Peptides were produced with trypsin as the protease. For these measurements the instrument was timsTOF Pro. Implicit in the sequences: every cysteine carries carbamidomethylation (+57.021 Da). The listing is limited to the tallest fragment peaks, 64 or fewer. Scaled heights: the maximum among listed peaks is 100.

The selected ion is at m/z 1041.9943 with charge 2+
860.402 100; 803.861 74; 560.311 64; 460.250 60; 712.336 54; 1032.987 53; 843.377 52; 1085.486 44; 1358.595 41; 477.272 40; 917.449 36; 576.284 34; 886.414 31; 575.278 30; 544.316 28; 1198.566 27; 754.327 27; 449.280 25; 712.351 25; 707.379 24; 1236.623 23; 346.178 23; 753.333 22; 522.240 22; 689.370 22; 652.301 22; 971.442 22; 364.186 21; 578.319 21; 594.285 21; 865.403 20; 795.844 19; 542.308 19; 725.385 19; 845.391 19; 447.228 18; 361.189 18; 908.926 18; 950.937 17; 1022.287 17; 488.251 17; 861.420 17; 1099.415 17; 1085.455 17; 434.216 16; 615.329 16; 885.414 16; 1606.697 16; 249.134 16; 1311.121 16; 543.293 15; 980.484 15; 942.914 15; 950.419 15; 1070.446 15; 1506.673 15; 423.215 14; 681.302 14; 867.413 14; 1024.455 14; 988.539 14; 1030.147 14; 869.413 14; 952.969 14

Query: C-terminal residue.
R, that is, arginine.

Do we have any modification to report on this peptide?
No modifications to list.

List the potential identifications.
YSILTFCINQMHDGVER, 0.99

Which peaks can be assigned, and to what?
b3-18 (346.178), b3 (364.186), y4 (460.250), b4 (477.272), int(LTFC) (522.240), b5-18 (560.311), y5 (575.278), b5 (578.319), b6-18 (707.379), y6 (712.336), b6 (725.385), y12^2+ (753.333), y13^2+ (803.861), y7 (843.377), y14^2+ (860.402), b7-18 (867.413), b7 (885.414), y8 (971.442), b8-18 (980.484), parent-18^2+ (1032.987), y9 (1085.486), y10 (1198.566), y11 (1358.595), y13 (1606.697)

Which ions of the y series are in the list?
y4, y5, y6, y7, y8, y9, y10, y11, y12, y13 and y14.

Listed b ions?
b3, b4, b5, b6 and b7.